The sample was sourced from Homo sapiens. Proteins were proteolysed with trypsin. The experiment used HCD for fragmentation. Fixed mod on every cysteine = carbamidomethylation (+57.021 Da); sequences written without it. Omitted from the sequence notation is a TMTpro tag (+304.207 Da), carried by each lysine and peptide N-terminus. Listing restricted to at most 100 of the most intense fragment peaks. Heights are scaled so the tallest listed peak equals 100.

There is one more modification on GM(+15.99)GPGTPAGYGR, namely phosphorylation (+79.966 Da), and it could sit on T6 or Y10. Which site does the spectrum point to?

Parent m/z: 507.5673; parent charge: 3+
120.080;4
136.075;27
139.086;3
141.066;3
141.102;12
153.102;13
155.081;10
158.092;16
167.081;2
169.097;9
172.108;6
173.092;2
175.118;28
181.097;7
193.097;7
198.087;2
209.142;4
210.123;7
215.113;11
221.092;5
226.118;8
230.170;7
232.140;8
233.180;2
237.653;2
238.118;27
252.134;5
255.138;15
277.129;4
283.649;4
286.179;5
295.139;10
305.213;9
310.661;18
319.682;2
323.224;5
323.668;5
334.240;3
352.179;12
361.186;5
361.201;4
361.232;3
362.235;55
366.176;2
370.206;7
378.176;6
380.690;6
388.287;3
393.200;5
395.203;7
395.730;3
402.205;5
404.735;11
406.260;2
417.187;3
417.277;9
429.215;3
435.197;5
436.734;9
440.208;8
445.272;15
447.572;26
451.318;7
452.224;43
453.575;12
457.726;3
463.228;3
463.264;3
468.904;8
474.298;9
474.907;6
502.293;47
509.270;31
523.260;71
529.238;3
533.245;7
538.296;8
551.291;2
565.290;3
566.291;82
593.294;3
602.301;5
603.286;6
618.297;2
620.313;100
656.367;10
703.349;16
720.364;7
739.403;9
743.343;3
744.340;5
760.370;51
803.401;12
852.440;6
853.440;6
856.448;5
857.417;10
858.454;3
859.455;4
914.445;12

A modification at T6 accounts for y4+ at 452.224, y5+ at 523.260 and y6+ at 620.313, whereas one at Y10 does not. site: T6 | peptide: GM(+15.99)GPGT(+79.97)PAGYGR.

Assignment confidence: 99%
Matched peaks:
175.118  y1+ +R
232.140  y2+ +G
395.203  y3+ +Y
452.224  y4+ +G
523.260  y5+ +A
620.313  y6+ +P
310.661  y6++
362.235  b1+ +G
509.270  b2+ +M(+15.99)
566.291  b3+ +G
720.364  b5+ +PG
158.092  y1-NH3+
215.113  y2-NH3+
378.176  y3-NH3+
435.197  y4-NH3+
603.286  y6-NH3+
703.349  y7-H3PO4+
352.179  y7-H3PO4++
760.370  y8-H3PO4+
380.690  y8-H3PO4++
857.417  y9-H3PO4+
429.215  y9-H3PO4++
914.445  y10-H3PO4+
457.726  y10-H3PO4++
445.272  b2-CH4SO+
502.293  b3-CH4SO+
656.367  b5-CH4SO+
803.401  b6-H3PO4+
334.240  a1+
538.296  a3+
474.907  prec-H3PO4+++
141.102  internal PA-CO
155.081  internal GP
169.097  internal PA
193.097  internal GY-CO
221.092  internal GY
226.118  internal PAG
136.075  Imm-Y
305.213  cleaved tag